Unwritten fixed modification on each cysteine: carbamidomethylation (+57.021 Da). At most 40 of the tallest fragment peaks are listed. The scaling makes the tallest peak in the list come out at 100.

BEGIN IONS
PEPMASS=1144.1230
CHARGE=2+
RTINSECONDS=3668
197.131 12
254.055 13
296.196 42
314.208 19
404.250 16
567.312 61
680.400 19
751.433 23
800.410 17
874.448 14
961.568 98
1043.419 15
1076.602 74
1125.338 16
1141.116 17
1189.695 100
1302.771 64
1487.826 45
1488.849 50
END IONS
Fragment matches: y4 404.250, y5 +Y 567.312, y6 +I 680.400, y7 +A 751.433, y9 +PI 961.568, y10 +D 1076.602, y11 +L 1189.695, y12 +I 1302.771, y14 +GQ 1487.826, b3 +LTV 314.208, b7 800.410, b2-18 197.131, b3-18 296.196
Leading candidate: LTVLDEEGQILDPIAIYSGLK (99%)
PTMs: none
Molecular formula: C104H171N23O34
Calculated monoisotopic mass: 2286.2359 Da
Precursor error: -1.9 ppm
Intensity explained: 82%
Bond coverage: 10 of 20
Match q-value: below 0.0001
From protein: Choline/carnitine acyltransferase domain-containing protein (NEZAVI_LOCUS4525, A0A9P0E7Y8)
Position in protein: 253-273
Taxon: Nezara viridula
Neutral mass: 2286.231 Da
Order taken from the database: L1-V3, L4-E7, G8-Q9, P13-I14, S18-K21

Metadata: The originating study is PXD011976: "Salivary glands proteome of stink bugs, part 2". This sample is of Nezara viridula origin. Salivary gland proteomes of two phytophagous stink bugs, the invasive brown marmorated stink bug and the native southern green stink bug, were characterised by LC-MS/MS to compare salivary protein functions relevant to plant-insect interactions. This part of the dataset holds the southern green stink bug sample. The sample: material: salivary glands; sex and stage: mature female; extract: soluble protein extract, trypsin digest. Proteins were proteolysed with trypsin. Data were collected on Q Exactive Plus.